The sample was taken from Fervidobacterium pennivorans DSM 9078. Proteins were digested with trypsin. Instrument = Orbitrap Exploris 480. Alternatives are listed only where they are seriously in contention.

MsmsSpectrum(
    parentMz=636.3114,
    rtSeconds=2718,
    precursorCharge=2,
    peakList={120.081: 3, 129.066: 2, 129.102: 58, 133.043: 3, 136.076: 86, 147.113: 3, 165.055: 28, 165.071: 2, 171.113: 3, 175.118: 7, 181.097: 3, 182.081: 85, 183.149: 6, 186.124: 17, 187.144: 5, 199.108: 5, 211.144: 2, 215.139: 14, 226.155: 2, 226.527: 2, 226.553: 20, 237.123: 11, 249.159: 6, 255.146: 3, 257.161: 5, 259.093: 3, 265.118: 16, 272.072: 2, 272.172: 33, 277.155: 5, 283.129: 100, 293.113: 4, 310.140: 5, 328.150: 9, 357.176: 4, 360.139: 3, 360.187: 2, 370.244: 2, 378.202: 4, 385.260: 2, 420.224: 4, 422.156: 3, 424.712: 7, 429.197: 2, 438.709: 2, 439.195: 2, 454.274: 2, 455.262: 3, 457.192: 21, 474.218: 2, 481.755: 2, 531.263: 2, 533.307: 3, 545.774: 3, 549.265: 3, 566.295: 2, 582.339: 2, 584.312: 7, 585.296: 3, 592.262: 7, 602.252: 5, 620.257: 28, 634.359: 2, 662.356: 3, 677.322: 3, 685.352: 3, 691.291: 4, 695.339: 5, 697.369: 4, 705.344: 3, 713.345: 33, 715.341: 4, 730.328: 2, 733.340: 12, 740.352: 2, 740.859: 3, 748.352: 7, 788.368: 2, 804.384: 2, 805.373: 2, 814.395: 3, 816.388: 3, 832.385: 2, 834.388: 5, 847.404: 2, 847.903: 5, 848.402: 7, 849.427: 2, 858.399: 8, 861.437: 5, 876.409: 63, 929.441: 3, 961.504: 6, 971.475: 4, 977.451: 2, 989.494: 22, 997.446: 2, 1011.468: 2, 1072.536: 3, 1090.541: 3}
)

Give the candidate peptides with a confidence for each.
AGKPTEEYITY [0.99]

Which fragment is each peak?
* 182.08 = y1
* 283.13 = y2
* 129.07 = b2
* 257.16 = b3
* 455.26 = b5
* 713.35 = b7
* 357.18 = b7^2+
* 876.41 = b8
* 438.71 = b8^2+
* 989.49 = b9
* 1090.54 = b10
* 545.77 = b10^2+
* 265.12 = y2-H2O
* 378.20 = y3-H2O
* 997.45 = y8-H2O
* 566.30 = b6-H2O
* 695.34 = b7-H2O
* 858.40 = b8-H2O
* 971.48 = b9-H2O
* 1072.54 = b10-H2O
* 685.35 = a7
* 961.50 = a9
* 171.11 = int. PT-CO
* 181.10 = int. PT-H2O
* 186.12 = int. GK
* 187.14 = int. IT-CO
* 199.11 = int. PT
* 215.14 = int. IT
* 226.16 = int. KP
* 249.16 = int. YI-CO
* 259.09 = int. EE
* 277.16 = int. YI
* 293.11 = int. EY
* 310.14 = int. PTE-H2O
* 328.15 = int. PTE
* 360.14 = int. TEE
* 422.16 = int. EEY
* 457.19 = int. PTEE
* 620.26 = int. PTEEY
* 733.34 = int. PTEEYI
* 136.08 = imm. Y

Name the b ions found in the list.
b2, b3, b5, b7, b8, b9 and b10.

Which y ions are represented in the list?
y1 and y2.

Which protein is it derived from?
Protein translocase subunit SecY (secY, H9UD77), residues 344 to 354.

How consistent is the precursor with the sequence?
By calculation the m/z is 636.3113, which means an error of +0.1 ppm.